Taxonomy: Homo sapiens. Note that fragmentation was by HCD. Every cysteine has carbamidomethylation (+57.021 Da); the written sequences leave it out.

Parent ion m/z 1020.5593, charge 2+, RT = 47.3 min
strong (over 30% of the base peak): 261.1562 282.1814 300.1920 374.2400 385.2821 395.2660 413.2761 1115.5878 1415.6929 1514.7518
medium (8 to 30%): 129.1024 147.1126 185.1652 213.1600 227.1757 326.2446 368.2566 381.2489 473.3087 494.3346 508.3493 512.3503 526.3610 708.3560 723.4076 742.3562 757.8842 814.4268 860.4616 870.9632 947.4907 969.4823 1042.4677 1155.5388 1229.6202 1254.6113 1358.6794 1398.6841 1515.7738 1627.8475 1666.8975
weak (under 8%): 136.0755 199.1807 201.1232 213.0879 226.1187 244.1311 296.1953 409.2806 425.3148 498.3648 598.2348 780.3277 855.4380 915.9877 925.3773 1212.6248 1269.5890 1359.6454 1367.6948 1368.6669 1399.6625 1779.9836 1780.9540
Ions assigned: 147.1126: y1 +K, 261.1562: y2 +N, 374.2400: y3 +L, 473.3087: y4 +V, 723.4076: y6 +SY, 860.4616: y7 +H, 947.4907: y8 +S, 1115.5878: y10 +PA, 1229.6202: y11 +N, 1358.6794: y12 +E, 1415.6929: y13 +G, 708.3560: y13++, 1514.7518: y14 +V, 757.8842: y14++, 1627.8475: y15 +L, 814.4268: y15++, 870.9632: y16++ +I, 201.1232: b2 +LS, 300.1920: b3 +V, 413.2761: b4 +I, 526.3610: b5 +L, 1666.8975: b16, 1779.9836: b17 +L, 129.1024: y1-H2O, 244.1311: y2-NH3, 1398.6841: y13-NH3, 282.1814: b3-H2O, 395.2660: b4-H2O, 508.3493: b5-H2O, 385.2821: a4, 498.3648: a5, 185.1652: internal-VI-CO, 199.1807: internal-IL-CO, 213.1600: internal-VI, 227.1757: internal-IL, 326.2446: internal-VIL, 425.3148: internal-VILV, 136.0755: Y immonium
Likeliest peptide: LSVILVGENPASHSYVLNK
How sure: 99%
Formula: C92H150N24O28
Monoisotopic mass: 2039.1051 Da
Precursor error: -0.5 ppm
Protein match: Bifunctional methylenetetrahydrofolate dehydrogenase/cyclohydrolase, mitochondrial (MTHFD2, P13995)
Protein positions: 70-88
Measured neutral mass: 2039.104 Da